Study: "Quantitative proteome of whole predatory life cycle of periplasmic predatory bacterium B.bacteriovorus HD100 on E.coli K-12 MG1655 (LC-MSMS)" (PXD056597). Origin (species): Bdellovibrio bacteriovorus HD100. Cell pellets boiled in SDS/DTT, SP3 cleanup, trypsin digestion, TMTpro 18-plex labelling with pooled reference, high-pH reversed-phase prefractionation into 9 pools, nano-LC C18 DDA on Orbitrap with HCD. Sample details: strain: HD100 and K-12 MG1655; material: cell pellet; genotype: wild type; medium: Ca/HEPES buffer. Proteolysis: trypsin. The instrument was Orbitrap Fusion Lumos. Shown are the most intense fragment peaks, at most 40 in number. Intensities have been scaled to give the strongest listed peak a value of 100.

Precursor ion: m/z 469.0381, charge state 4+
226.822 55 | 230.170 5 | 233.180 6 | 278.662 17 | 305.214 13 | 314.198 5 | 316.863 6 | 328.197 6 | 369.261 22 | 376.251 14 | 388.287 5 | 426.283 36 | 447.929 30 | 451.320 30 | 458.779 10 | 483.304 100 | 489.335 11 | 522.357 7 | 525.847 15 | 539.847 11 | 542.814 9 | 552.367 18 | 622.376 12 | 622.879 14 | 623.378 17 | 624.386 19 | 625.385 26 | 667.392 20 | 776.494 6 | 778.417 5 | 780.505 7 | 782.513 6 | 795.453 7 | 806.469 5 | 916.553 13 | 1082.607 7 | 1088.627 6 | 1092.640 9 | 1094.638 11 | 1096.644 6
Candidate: (+304.21)-K(+304.21)NNLQDTK(+304.21) [very strong]
Chemical formula: C63[13C]21H144N16[15N]6O24
Precursor error: -0.9 ppm
Explained intensity: 41%
Bond coverage: 7 of 7
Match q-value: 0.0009
Labelled peaks:
226.822 55 none | 230.170 5 none | 233.180 6 none | 278.662 17 none | 305.214 13 intact tag | 314.198 5 none | 316.863 6 none | 328.197 6 none | 369.261 22 b1^2 | 376.251 14 none | 388.287 5 none | 426.283 36 b2^2 | 447.929 30 none | 451.320 30 y1 | 458.779 10 none | 483.304 100 b3^2 | 489.335 11 none | 522.357 7 none | 525.847 15 none | 539.847 11 b4^2 | 542.814 9 none | 552.367 18 y2 | 622.376 12 none | 622.879 14 none | 623.378 17 none | 624.386 19 none | 625.385 26 none | 667.392 20 y3 | 776.494 6 none | 778.417 5 none | 780.505 7 none | 782.513 6 none | 795.453 7 y4 | 806.469 5 none | 916.553 13 none | 1082.607 7 none | 1088.627 6 none | 1092.640 9 none | 1094.638 11 none | 1096.644 6 none